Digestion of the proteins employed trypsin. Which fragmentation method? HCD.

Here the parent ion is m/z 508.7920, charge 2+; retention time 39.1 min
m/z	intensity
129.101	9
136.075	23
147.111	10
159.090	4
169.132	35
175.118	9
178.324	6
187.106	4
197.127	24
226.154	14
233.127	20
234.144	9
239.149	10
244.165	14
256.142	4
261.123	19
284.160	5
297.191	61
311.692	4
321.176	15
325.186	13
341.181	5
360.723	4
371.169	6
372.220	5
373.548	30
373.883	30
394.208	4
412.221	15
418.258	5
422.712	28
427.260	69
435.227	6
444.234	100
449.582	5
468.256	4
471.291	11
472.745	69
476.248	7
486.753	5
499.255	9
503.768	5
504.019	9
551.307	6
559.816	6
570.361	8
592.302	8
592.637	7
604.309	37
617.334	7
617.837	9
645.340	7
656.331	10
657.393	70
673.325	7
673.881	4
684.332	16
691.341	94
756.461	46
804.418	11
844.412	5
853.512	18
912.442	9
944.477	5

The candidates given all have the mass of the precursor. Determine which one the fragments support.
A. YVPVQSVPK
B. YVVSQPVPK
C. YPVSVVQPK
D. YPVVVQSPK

Candidate C. Count the b and y ions that match: 5 for A, 4 for B, 10 for C and 7 for D.

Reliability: secure, 99%
Peaks accounted for:
657.393  y(6)
427.260  y(8) 2+
756.461  y(7)
136.075  imm(Y)
233.127  a(2)
261.123  b(2)
853.512  y(8)
244.165  y(2)
226.154  y(2)-H2O
325.186  int VQP
471.291  y(4)
147.111  y(1)
129.101  y(1)-H2O
570.361  y(5)
284.160  int PVS
418.258  y(8)-H2O 2+
372.220  y(3)